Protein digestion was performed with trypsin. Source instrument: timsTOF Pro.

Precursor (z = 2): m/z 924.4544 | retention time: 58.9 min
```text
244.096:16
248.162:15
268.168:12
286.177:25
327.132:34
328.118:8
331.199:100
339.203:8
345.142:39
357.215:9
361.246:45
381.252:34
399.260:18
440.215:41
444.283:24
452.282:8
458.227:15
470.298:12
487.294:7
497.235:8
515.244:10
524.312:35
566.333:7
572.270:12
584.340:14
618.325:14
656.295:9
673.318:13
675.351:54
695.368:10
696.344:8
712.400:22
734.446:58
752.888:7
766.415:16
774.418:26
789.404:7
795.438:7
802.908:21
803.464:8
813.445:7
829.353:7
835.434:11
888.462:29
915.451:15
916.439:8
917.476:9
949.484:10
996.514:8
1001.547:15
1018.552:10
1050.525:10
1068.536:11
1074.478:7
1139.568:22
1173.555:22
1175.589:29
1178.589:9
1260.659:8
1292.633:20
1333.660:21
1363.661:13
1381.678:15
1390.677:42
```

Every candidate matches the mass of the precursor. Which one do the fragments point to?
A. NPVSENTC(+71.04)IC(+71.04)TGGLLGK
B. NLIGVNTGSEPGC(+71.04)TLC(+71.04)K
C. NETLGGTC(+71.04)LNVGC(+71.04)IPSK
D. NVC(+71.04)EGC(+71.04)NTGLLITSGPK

It's C: NETLGGTC(+71.04)LNVGC(+71.04)IPSK.

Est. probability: 99%
Annotation:
ion	m/z
y3+	331.199
y4+	444.283
y5+	618.325
y6+	675.351
y7+	774.418
y8+	888.462
y9+	1001.547
y10+	1175.589
y12+	1333.660
y13+	1390.677
y15++	802.908
b2+	244.096
b3+	345.142
b4+	458.227
b5+	515.244
b6+	572.270
b7+	673.318
b10+	1074.478
b11+	1173.555
b3-H2O+	327.132
b3-NH3+	328.118
b4-H2O+	440.215
b5-H2O+	497.235
b7-NH3+	656.295
b8-H2O+	829.353
p-H2O++	915.451